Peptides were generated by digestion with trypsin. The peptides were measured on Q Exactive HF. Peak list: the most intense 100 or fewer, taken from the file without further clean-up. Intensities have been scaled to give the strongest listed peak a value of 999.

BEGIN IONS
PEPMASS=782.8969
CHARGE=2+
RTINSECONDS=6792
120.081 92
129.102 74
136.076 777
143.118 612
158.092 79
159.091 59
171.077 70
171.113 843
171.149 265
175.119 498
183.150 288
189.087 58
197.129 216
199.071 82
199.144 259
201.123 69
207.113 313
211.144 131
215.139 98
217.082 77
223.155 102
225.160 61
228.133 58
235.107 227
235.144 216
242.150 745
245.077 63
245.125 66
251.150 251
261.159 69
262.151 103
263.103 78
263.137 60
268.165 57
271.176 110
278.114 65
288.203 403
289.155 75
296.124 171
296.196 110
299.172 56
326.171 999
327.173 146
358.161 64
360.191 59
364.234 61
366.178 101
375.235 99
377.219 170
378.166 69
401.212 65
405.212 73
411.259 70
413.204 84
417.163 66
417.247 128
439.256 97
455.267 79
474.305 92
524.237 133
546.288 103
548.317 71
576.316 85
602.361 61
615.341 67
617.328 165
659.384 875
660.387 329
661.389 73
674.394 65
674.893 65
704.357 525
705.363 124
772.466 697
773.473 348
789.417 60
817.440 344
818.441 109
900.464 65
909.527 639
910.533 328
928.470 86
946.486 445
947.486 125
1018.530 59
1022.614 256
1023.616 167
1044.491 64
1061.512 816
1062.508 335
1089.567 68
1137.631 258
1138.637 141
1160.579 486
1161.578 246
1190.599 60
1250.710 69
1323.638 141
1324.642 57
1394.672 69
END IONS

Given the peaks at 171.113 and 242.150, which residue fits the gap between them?
Delta = 71.037; match: alanine (A) (residue mass 71.037).

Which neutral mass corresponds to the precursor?
The expression (m/z − 1.00728) × 2 evaluates to 1563.779 Da.

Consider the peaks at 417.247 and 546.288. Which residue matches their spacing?
Here the gap is 129.041, a match for glutamate (E) with its residue mass of 129.043.

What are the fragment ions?
175.119: y1+, 288.203: y2+, 417.247: y3+, 546.288: y4+, 617.328: y5+, 704.357: y6+, 817.440: y7+, 946.486: y8+, 1061.512: y9+, 1160.579: y10+, 1323.638: y11+, 1394.672: y12+, 171.113: b2+, 242.150: b3+, 405.212: b4+, 158.092: y1-NH3+, 271.176: y2-NH3+, 928.470: y8-H2O+, 1044.491: y9-NH3+, 143.118: a2+, 377.219: a4+, 201.123: int. LS, 207.113: int. AY-CO, 217.082: int. DE-CO, 235.107: int. AY, 235.144: int. YV-CO, 245.077: int. DE, 263.137: int. YV, 358.161: int. DEL, 378.166: int. YVD, 417.163: int. SAEE, 136.076: Y immonium, 705.363: y6+ isotope, 818.441: y7+ isotope, 947.486: y8+ isotope, 1062.508: y9+ isotope, 1161.578: y10+ isotope, 1324.642: y11+ isotope

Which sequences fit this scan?
1. GLAYVDELSAEEIR 0.99